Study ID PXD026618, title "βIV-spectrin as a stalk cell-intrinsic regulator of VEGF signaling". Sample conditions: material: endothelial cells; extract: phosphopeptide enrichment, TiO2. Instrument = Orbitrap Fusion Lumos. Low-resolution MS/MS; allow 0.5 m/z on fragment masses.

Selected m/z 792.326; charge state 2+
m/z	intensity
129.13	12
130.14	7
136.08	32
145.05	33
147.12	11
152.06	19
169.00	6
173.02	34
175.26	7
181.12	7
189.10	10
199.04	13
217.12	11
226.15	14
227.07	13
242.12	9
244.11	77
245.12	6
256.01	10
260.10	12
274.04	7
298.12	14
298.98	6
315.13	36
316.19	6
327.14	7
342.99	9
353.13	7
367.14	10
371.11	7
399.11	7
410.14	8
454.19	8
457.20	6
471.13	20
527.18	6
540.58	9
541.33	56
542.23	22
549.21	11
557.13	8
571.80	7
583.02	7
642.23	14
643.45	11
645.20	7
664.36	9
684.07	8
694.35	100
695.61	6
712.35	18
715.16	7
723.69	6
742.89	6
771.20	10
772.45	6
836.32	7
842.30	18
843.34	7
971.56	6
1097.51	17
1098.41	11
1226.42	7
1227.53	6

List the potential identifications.
TASEGS(+79.97)EAETPEAPK
ID confidence: fairly confident, 85%
Close rivals: TAS(+79.97)EGSEAETPEAPK [doubtful, 15%]

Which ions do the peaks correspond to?
| m/z | ion |
|---|---|
| 244.11 | y2 |
| 541.33 | y5 |
| 315.13 | y3 |
| 173.02 | b2 |
| 145.05 | a2 |
| 542.23 | y5 iso1 |
| 842.30 | y8 |
| 1097.51 | y11-H3PO4 |
| 298.12 | y3-NH3 |
| 642.23 | y6 |
| 226.15 | y2-H2O |
| 260.10 | b3 |
| 129.13 | y1-H2O |
| 1098.41 | y11-H3PO4 iso1 |
| 549.21 | y11-H3PO4++ |
| 147.12 | y1 |
| 771.20 | y7 |
| 242.12 | b3-H2O |
| 1226.42 | y12-H3PO4 |
| 715.16 | b8-H3PO4 |
| 843.34 | y8 iso1 |
| 371.11 | b4-H2O |
| 1227.53 | y12-H3PO4 iso1 |

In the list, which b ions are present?
b2 and b3.

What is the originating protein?
La-related protein 7 (Larp7, Q05CL8), residues 251 to 265.

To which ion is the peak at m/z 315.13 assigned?
m/z 315.13 is identified as y3, representing the last 3 residues (APK), charge 1+.